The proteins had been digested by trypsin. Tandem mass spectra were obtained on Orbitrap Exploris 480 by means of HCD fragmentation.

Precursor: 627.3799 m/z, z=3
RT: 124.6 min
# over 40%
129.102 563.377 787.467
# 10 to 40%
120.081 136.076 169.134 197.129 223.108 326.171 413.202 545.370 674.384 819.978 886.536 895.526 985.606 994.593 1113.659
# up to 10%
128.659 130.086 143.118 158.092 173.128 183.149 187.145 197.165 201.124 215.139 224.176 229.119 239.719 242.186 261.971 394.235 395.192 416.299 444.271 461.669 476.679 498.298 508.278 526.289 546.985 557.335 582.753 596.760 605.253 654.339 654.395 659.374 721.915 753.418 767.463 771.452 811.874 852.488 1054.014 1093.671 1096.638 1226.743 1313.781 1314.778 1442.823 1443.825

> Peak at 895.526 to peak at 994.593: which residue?
The interval measures 99.067 and matches valine (V), residue mass 99.068.

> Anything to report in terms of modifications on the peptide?
No modification to report.

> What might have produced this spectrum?
KLPVESIQVVLEELRK
Confidence: confident, 99%

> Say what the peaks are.
129.102 y1-H2O | 130.086 y1-NH3 | 224.176 b2-H2O | 242.186 b2 | 326.171 PVE internal | 394.235 y6^2+ | 413.202 PVES internal | 416.299 y3 | 526.289 PVESI internal | 546.985 y14^3+ | 557.335 y9^2+ | 674.384 y5 | 721.915 y12^2+ | 767.463 b7 | 771.452 y13^2+ | 787.467 y6 | 819.978 y14^2+ | 886.536 y7 | 895.526 b8 | 985.606 y8 | 994.593 b9 | 1093.671 b10 | 1096.638 y9-NH3 | 1113.659 y9 | 1226.743 y10 | 1313.781 y11 | 1314.778 y11 iso1 | 1442.823 y12 | 1443.825 y12 iso1